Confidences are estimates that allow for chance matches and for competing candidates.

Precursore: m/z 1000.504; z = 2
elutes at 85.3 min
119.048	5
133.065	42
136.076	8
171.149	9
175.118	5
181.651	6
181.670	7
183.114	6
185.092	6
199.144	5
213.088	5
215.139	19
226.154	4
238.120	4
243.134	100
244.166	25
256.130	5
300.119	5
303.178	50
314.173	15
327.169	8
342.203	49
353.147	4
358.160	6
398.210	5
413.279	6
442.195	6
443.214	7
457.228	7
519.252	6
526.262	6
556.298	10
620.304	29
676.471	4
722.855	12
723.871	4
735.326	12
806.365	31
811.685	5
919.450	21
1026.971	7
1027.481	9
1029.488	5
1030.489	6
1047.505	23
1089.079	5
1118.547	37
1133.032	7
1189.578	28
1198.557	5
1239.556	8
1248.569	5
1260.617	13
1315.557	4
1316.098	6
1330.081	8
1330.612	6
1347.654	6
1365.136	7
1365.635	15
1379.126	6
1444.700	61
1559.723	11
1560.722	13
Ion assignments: 243.134: b2, 1444.700: y14, 303.178: y2, 342.203: b3, 1118.547: y10, 806.365: y7, 620.304: y5, 1189.578: y11, 1047.505: y9, 919.450: y8, 215.139: a2, 314.173: VVD internal, 1560.722: y15 isotope, 1260.617: y12, 735.326: y6, 722.855: y14++, 1559.723: y15, 556.298: b5, 171.149: VV-CO internal, 327.169: PSAA internal, 443.214: EVVD internal, 1330.612: y13-NH3, 1347.654: y13, 526.262: PSAAAQ internal, 1030.489: y9-NH3, 185.092: PS internal, 519.252: y4, 213.088: DP internal, 300.119: DPS internal, 256.130: PSA internal, 175.118: y1, 1029.488: y9-H2O, 199.144: VV internal, 238.120: PSA-H2O internal
Candidates, best first:
1) LEVVDPSAAAQLADTTDQR - very high
Molecular formula: C83H138N24O33
Share of listed intensity explained: 72%
Protein match: ESX-1 secretion-associated protein EspK (espK, P9WJC1)
Residues: 617-635
Observed mass: 1998.993 Da
Order not shown by the fragments: L1-E2, T16-D17

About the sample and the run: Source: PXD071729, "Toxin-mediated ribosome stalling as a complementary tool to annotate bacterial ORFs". Derived from Mycobacterium tuberculosis H37Rv. Peptides were generated by digestion with trypsin. The instrument was Orbitrap Eclipse.